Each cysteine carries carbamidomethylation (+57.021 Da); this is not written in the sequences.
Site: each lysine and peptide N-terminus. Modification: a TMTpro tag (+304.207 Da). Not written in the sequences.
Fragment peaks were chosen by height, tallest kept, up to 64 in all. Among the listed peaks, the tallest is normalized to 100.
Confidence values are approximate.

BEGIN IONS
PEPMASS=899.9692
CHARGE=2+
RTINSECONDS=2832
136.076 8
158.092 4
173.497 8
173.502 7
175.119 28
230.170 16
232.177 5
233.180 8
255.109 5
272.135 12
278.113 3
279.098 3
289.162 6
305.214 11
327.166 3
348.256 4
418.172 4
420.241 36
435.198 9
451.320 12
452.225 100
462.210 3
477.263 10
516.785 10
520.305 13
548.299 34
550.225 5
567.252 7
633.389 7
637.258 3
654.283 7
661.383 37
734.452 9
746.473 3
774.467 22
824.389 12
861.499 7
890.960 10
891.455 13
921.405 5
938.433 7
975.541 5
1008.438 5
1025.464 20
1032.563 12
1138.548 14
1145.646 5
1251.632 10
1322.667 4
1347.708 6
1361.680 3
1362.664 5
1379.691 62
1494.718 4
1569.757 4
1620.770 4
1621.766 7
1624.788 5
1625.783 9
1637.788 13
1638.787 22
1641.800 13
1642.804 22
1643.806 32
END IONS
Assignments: Imm-Y at 136.076, y1-NH3 at 158.092, y1 at 175.119, y2-NH3 at 272.135, int(YN) at 278.113, int(DY) at 279.098, y2 at 289.162, intact tag at 305.214, b1 at 420.241, y3-NH3 at 435.198, y3 at 452.225, b2 at 477.263, a3 at 520.305, b3 at 548.299, y4-NH3 at 550.225, y4 at 567.252, a4 at 633.389, y5-NH3 at 637.258, y5 at 654.283, b4 at 661.383, a5 at 746.473, b5 at 774.467, y7 at 824.389, b6 at 861.499, parent-H2O++ at 890.960, parent-NH3++ at 891.455, y8-NH3 at 921.405, y8 at 938.433, b7 at 975.541, y9-NH3 at 1008.438, y9 at 1025.464, b8 at 1032.563, y10 at 1138.548, b9 at 1145.646, y11 at 1251.632, y12 at 1322.667, b11 at 1347.708, y13-H2O at 1361.680, y13-NH3 at 1362.664, y13 at 1379.691
Possible identities:
- DGALLSNGISDYNR - 0.99
Chemical formula: C70[13C]7H124N20[15N]2O27
Calculated monoisotopic mass: 1797.9182 Da
Share of listed intensity explained: 72%
Cleavages seen: 13 of 13
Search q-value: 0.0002
Protein: Sidekick cell adhesion molecule 2 (Sdk2, A0A0G2K999)
Residues: 257-270
Organism: Rattus norvegicus
Residues the ladder does not order: none

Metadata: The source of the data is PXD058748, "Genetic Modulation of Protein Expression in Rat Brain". Species: Rattus norvegicus. Sample conditions: material: whole brain. The digest was prepared with trypsin. Spectra were recorded on Orbitrap Fusion using HCD fragmentation.